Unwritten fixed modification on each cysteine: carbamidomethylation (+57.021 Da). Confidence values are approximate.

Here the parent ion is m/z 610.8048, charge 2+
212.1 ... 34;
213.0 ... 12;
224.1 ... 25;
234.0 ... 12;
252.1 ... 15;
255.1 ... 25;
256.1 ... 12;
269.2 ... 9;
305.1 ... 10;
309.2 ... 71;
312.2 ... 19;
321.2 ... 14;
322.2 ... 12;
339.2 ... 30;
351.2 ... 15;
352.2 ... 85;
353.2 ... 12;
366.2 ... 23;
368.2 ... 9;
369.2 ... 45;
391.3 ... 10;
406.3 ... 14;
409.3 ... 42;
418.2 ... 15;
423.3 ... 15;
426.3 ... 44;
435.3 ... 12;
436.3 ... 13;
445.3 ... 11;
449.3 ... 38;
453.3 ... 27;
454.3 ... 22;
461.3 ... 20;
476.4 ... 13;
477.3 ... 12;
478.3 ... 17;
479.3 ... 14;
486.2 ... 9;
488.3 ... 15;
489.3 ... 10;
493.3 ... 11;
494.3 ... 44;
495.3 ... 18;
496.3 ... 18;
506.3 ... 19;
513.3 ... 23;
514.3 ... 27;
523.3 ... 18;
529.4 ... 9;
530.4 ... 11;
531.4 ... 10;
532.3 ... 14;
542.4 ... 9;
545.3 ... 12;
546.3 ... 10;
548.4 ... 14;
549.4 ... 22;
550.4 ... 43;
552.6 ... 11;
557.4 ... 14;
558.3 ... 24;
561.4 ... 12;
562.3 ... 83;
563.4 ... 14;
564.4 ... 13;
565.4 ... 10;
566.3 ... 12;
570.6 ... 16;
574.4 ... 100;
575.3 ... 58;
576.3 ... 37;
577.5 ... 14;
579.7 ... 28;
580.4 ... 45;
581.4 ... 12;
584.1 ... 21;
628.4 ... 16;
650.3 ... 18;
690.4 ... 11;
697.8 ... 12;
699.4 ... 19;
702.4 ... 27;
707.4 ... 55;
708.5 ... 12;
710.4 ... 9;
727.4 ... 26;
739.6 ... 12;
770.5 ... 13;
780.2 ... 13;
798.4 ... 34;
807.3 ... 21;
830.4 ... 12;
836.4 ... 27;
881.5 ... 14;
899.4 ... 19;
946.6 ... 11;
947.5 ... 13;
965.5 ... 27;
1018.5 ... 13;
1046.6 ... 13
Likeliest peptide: [Formyl]-AREENVATFR, leaning, 80% or something else, doubtful, 20%
Annotation:
- b(2), 256.1
- y(2)-NH3, 305.1
- y(2), 322.2
- b(3)-NH3, 368.2
- y(3)-NH3, 406.3
- y(3), 423.3
- y(4), 494.3
- y(4) iso1, 495.3
- b(4)-H2O, 496.3
- b(4), 514.3
- y(9)^2+, 561.4
- b(5), 628.4
- y(6)-NH3, 690.4
- y(6), 707.4
- y(6) iso1, 708.5
- b(6), 727.4
- b(7), 798.4
- y(7), 836.4
- b(8), 899.4
- y(8)-H2O, 947.5
- y(8), 965.5
- b(9), 1046.6

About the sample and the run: The study covers Mus musculus and Rattus norvegicus. Conditions of this sample: material: brain membrane fraction; treatment: affinity purification with anti-NRX1-3; method: Orbitrap Elite, CID top10. Digestion was done with trypsin. These are CID spectra. MS2 resolution: low (0.5 m/z tolerance).